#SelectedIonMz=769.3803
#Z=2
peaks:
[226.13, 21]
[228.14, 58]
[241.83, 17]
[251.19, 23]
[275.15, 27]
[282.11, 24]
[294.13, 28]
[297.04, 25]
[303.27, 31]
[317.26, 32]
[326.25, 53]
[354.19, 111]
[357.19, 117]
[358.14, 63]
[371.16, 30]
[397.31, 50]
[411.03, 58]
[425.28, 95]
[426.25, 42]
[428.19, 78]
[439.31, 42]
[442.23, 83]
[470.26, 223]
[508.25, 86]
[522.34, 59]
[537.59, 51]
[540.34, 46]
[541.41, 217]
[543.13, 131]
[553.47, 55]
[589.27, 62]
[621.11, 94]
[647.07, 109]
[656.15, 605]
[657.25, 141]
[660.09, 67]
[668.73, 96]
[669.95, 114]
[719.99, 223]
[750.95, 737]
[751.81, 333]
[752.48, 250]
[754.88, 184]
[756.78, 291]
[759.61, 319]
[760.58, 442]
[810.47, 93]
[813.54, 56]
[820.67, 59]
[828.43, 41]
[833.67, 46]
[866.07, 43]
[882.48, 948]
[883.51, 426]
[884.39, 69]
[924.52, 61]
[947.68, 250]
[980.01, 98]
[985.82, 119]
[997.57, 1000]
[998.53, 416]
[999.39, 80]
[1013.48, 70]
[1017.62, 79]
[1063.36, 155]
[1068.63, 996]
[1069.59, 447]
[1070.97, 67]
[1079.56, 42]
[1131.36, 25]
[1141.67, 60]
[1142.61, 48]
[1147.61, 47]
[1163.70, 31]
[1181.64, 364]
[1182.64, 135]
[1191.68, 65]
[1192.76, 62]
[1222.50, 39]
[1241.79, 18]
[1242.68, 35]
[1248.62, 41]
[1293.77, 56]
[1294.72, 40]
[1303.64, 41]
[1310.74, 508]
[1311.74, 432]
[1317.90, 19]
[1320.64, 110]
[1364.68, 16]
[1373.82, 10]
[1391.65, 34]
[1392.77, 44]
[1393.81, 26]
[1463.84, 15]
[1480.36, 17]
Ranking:
* VQEIADPYFQEAK - 99%
Modified residues: none
Formula: C70H104N16O23
Precursor error: +0.0 ppm
Intensity explained: 59%
Bonds covered: 10 of 12
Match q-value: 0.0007
Observed mass: 1536.746 Da
Order not fixed by the main ion series: P7-F9
Matched peaks: b(2) at 228.14; b(3) at 357.19; b(4) at 470.26; b(5) at 541.41; y(11)-H2O^2 at 647.07; y(11)^2 or b(6) at 656.15; y(12)^2 at 719.99; p-H2O^2 at 760.58; y(7) at 882.48; y(7)+i at 883.51; y(8) at 997.57; y(8)+i at 998.53; b(9) at 1063.36; y(9) at 1068.63; y(9)+i at 1069.59; y(10) at 1181.64; y(10)+i at 1182.64; b(10) at 1191.68; b(10)+i at 1192.76; y(11)-NH3 at 1293.77; y(11)-NH3+i at 1294.72; b(11)-NH3 at 1303.64; y(11) at 1310.74; y(11)+i at 1311.74; b(11) at 1320.64; b(12)-H2O at 1373.82; b(12) at 1391.65

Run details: The material is from Populus tremula x Populus alba. Experimental condition: strain: INRA 717-1B4; material: leaf; extract: chitin bead affinity pull-down, SDS-PAGE gel slice in-gel tryptic digest. Proteolytic enzyme: trypsin. Note that the instrument was LTQ Orbitrap Velos. Expect fragment mass errors of up to 0.5 m/z.